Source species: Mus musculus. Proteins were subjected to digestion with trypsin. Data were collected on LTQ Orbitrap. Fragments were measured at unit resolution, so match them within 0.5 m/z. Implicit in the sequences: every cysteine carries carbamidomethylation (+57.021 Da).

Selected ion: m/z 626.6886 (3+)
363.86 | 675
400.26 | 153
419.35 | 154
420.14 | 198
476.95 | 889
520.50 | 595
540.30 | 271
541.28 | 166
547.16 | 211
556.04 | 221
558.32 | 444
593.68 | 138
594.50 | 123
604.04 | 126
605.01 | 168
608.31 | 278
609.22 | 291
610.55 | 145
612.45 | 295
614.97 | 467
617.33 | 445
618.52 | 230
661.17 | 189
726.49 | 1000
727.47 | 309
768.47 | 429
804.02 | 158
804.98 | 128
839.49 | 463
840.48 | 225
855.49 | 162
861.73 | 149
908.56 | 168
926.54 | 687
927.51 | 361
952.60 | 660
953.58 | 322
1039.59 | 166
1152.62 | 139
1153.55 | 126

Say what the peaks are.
{"y3 +KPR": 400.26, "y6 +PTK": 726.49, "y6++": 363.86, "y7 +E": 855.49, "y8 +P": 952.60, "y8++": 476.95, "y9 +S": 1039.59, "y9++": 520.50, "y10++ +A": 556.04, "y12++ +PL": 661.17, "y16++": 861.73, "b5": 558.32, "b7 +PL": 768.47, "b8 +A": 839.49, "b8++": 420.14, "b9 +S": 926.54, "b11 +PE": 1152.62, "b15++": 804.02, "b5-H2O": 540.30, "b9-H2O": 908.56, "y11++ or y5-NH3": 612.45, "y6 isotope": 727.47, "b8 isotope": 840.48, "b9 isotope": 927.51, "y8 isotope": 953.58, "b11 isotope": 1153.55}

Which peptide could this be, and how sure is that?
  RNSVTPLASPEPTKKPR (99%)

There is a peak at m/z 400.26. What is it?
You are looking at y3 at m/z 400.26, which corresponds to the last 3 residues (KPR), charge 1+.

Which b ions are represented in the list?
b5, b7, b8, b9, b11 and b15.